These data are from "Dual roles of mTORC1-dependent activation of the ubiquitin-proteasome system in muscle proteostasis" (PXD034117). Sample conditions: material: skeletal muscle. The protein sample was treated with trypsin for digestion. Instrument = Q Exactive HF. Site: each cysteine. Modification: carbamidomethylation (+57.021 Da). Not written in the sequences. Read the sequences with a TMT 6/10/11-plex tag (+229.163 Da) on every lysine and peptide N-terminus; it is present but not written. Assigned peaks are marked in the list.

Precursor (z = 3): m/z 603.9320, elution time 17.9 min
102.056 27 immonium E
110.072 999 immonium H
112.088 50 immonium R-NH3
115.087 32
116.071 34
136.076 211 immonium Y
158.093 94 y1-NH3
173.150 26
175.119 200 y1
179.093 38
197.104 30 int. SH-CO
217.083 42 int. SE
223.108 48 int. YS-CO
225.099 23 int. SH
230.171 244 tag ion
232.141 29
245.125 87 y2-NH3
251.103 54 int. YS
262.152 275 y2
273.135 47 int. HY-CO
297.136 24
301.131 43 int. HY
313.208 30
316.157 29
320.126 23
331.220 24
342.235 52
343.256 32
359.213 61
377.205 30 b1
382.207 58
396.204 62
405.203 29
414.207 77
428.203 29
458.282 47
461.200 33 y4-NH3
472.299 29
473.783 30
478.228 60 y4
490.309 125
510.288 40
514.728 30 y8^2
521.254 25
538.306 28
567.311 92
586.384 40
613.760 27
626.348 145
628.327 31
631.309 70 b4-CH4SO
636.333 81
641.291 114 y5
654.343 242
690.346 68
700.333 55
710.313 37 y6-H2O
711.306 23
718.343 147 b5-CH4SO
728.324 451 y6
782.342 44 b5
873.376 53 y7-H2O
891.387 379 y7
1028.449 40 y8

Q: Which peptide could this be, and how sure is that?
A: M[Oxidation]M[Oxidation]NGSHYSYSESR
Reliability: confident, 99%

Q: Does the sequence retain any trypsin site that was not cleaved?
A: Missed sites: 0.